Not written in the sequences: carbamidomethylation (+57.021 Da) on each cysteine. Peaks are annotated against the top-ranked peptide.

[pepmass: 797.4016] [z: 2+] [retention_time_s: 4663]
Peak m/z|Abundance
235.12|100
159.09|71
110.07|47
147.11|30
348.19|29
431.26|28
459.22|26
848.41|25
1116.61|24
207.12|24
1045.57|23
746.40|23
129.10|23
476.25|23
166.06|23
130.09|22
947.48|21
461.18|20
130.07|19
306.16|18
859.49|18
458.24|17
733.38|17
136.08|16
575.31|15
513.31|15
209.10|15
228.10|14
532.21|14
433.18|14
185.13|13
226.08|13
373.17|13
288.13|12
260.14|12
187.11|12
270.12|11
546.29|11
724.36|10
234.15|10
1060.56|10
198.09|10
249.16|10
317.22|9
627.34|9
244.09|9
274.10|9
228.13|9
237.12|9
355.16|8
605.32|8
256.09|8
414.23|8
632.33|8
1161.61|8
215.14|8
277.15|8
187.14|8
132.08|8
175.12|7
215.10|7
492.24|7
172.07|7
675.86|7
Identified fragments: y1 = 147.11; y3 = 317.22; y4 = 431.26; y5 = 546.29; y7 = 746.40; y8 = 859.49; y9 = 1045.57; y10 = 1116.61; y11²⁺ = 627.34; y12²⁺ = 675.86; b2 = 244.09; b7 = 848.41; y1-H2O = 129.10; y1-NH3 = 130.09; y4-NH3 = 414.23; b2-H2O = 226.08; b4-NH3 = 461.18; b5-NH3 = 532.21; b8-H2O²⁺ = 459.22; int NG = 172.07; int PH-CO = 207.12; int HA = 209.10; int PH = 235.12; int PHA = 306.16; int PHAW = 492.24; int PHAWL = 605.32; immonium H = 110.07; immonium W = 159.09
Likeliest peptide: QDPHAWLSLDNGIK
Certainty: confident
Could also be: none in contention
Calculated monoisotopic mass: 1592.7947 Da
Precursor error: -3.8 ppm
Explained intensity: 59%
Bond coverage: 10 of 13
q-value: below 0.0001

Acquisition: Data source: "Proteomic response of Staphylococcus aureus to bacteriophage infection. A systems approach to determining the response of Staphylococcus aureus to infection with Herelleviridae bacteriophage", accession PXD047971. Organism of origin: Staphylococcus aureus. Conditions of this sample: strain: SA191REV (sequence type 239); material: cells; medium: LB. The proteins were cleaved with trypsin. Mass spectrometer used: Q Exactive HF.